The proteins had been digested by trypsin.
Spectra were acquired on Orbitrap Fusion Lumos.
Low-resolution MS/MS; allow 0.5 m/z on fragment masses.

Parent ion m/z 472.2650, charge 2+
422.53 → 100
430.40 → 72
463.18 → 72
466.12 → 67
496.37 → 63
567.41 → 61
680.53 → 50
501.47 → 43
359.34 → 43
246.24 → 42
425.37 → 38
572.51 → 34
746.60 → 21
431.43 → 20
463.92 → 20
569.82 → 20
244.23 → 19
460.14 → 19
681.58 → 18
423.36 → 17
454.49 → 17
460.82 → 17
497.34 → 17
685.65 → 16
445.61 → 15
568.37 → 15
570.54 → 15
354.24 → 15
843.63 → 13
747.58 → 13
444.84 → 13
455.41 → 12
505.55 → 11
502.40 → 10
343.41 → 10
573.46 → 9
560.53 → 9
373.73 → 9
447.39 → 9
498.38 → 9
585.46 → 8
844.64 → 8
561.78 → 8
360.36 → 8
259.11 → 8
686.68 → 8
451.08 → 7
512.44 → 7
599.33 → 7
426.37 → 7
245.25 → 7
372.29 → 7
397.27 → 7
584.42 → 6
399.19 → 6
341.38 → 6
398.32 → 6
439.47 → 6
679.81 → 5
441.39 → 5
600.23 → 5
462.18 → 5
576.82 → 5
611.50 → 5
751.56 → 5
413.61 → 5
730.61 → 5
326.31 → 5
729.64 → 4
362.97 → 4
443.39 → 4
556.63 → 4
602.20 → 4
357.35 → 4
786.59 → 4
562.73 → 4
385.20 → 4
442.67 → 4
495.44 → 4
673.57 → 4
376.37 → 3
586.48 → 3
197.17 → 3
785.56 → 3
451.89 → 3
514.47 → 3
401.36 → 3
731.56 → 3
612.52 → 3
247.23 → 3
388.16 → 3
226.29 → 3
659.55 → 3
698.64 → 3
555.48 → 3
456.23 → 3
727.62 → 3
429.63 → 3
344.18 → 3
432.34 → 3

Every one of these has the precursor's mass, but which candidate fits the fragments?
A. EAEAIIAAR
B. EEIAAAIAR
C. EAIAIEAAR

B
How many b and y ions match? 6 for A, 13 for B and 5 for C.

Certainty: 0.99
Marked peaks: 246.24 y2 +AR; 359.34 y3 +I; 430.40 y4 +A; 501.47 y5 +A; 572.51 y6 +A; 685.65 y7 +I; 343.41 y7(2+); 259.11 b2 +EE; 372.29 b3 +I; 443.39 b4 +A; 514.47 b5 +A; 585.46 b6 +A; 341.38 y3-H2O; 555.48 y6-NH3; 354.24 b3-H2O; 425.37 b4-H2O; 496.37 b5-H2O; 567.41 b6-H2O; 751.56 b8-H2O; 463.18 parent-H2O(2+); 360.36 y3 13C; 426.37 b4-H2O 13C; 431.43 y4 13C; 497.34 b5-H2O 13C; 502.40 y5 13C; 568.37 b6-H2O 13C; 573.46 y6 13C; 586.48 b6 13C; 686.68 y7 13C